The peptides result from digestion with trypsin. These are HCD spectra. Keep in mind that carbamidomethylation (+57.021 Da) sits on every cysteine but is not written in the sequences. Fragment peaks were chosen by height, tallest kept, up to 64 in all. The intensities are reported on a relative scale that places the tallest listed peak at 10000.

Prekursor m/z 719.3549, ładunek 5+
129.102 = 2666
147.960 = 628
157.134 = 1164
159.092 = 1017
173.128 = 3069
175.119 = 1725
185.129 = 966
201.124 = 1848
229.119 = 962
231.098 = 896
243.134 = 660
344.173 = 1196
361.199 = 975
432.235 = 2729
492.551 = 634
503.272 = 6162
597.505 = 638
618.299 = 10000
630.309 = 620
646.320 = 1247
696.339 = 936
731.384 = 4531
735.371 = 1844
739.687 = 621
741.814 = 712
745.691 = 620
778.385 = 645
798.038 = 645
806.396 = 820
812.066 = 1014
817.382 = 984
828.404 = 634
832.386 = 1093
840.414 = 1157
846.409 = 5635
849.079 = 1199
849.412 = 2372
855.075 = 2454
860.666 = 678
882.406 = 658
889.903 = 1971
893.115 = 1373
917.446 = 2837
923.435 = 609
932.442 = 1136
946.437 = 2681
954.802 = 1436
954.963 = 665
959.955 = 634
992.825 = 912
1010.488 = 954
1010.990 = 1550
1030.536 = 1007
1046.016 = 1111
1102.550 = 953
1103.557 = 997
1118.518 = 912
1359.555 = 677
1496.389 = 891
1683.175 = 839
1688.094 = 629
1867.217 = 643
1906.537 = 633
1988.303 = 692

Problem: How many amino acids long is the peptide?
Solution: 31 residues.

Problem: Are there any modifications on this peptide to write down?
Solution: No, none.

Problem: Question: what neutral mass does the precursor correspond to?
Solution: Applying (m/z − 1.00728) × 5 yields 3591.738 Da.

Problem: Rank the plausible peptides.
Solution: SIKDSEKQCSKQEDDIKALETELADLDAAWR, probability 99%

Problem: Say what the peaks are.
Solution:
ion	m/z
y1 +R	175.119
y2 +W	361.199
y3 +A	432.235
y4 +A	503.272
y5 +D	618.299
y6 +L	731.384
y7 +D	846.409
y8 +A	917.446
y9 +L	1030.536
y23 3+	893.115
b2 +SI	201.124
b11 2+	646.320
b14 2+ +QED	832.386
b15 2+ +D	889.903
b16 2+ +I	946.437
b17 2+ +K	1010.488
b18 2+ +A	1046.016
b19 2+ +L	1102.550
b19 3+	735.371
b20 3+ +E	778.385
b21 3+ +T	812.066
b22 3+ +E	855.075
b25 3+ +LAD	954.802
y2-NH3	344.173
y7-H2O	828.404
a2	173.128
internal AL-CO	157.134
internal AL	185.129
internal DI	229.119
internal ET	231.098
internal LE	243.134
imm W	159.092
b17 2+ iso1	1010.990

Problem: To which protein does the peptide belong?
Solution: Structural maintenance of chromosomes protein 1B (SMC1B, Q8NDV3), residues 318 to 348.

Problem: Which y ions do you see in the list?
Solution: y1, y2, y3, y4, y5, y6, y7, y8, y9 and y23.